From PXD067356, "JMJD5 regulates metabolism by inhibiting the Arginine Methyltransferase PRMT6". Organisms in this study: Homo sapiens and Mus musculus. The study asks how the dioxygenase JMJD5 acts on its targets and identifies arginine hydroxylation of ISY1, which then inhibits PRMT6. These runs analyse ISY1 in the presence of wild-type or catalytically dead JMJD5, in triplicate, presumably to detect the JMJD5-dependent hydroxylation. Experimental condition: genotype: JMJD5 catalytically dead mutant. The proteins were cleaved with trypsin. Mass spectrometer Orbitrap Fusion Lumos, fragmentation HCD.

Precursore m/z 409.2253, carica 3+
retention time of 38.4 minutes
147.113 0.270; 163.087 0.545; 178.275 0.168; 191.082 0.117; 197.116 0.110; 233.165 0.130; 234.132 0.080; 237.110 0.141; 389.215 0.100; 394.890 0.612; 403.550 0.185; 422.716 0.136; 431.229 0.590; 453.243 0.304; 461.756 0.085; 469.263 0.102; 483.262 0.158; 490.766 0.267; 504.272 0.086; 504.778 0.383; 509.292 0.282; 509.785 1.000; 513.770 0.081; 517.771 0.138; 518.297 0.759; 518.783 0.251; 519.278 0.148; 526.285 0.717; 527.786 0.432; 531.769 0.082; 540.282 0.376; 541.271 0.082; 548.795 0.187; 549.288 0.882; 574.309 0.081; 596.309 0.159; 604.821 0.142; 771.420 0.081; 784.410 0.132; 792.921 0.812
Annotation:
147.113: y1
461.756: y7²⁺
518.297: y8²⁺
191.082: b1
574.309: b4
431.229: b6²⁺
540.282: b8²⁺
453.243: y7-NH3²⁺
509.785: y8-NH3²⁺
422.716: b6-NH3²⁺
531.769: b8-NH3²⁺
163.087: a1
403.550: precursor-NH3³⁺
Sequence: (+43.01)-FLRNMRFAK (fairly confident, 85%)
PTMs: carbamylation on the N-terminus
Bonds covered: 5 of 8
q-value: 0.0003
Observed mass: 1224.654 Da
Residues whose order the peaks leave open: R3-N4, M5-R6, F7-A8